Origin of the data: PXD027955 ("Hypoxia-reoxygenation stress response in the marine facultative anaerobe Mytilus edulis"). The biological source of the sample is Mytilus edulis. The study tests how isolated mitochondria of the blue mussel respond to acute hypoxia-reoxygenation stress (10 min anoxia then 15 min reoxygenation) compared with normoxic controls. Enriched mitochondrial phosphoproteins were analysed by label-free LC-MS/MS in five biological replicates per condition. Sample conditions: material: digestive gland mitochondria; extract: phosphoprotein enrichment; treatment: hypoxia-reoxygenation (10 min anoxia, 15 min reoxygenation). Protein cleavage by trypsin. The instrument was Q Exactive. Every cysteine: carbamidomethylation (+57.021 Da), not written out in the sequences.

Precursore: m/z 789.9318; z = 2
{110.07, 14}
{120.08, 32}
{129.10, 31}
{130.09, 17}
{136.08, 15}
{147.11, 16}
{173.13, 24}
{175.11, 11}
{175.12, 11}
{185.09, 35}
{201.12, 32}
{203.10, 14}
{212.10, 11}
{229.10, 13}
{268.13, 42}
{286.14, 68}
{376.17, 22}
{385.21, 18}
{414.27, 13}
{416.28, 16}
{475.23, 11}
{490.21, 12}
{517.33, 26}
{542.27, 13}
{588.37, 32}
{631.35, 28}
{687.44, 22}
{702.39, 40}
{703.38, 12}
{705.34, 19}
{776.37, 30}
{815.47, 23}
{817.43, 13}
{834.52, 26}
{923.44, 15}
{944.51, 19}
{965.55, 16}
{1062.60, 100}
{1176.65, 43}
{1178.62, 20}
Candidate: TTTVNPMFVATGLVK, 99%
Formula: C71H119N17O21S
Mass error: +0.2 ppm
Bond coverage: 9 of 14
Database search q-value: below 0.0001
Species: Mytilus edulis
Residues the ladder does not order: T3-V4, M7-F8, G12-V14
Marked peaks:
{110.07, 14} n/a
{120.08, 32} imm F
{129.10, 31} y1-H2O
{130.09, 17} y1-NH3
{136.08, 15} n/a
{147.11, 16} y1
{173.13, 24} TV-CO internal
{175.11, 11} a2
{175.12, 11} n/a
{185.09, 35} b2-H2O
{201.12, 32} TV internal
{203.10, 14} b2
{212.10, 11} NP internal
{229.10, 13} PM internal
{268.13, 42} n/a
{286.14, 68} b3-H2O
{376.17, 22} PMF internal
{385.21, 18} b4-H2O
{414.27, 13} n/a
{416.28, 16} y4
{475.23, 11} PMFV internal
{490.21, 12} NPMF internal
{517.33, 26} y5
{542.27, 13} n/a
{588.37, 32} y6
{631.35, 28} n/a
{687.44, 22} y7
{702.39, 40} n/a
{703.38, 12} n/a
{705.34, 19} n/a
{776.37, 30} n/a
{815.47, 23} n/a
{817.43, 13} n/a
{834.52, 26} n/a
{923.44, 15} n/a
{944.51, 19} n/a
{965.55, 16} y9
{1062.60, 100} y10
{1176.65, 43} y11
{1178.62, 20} n/a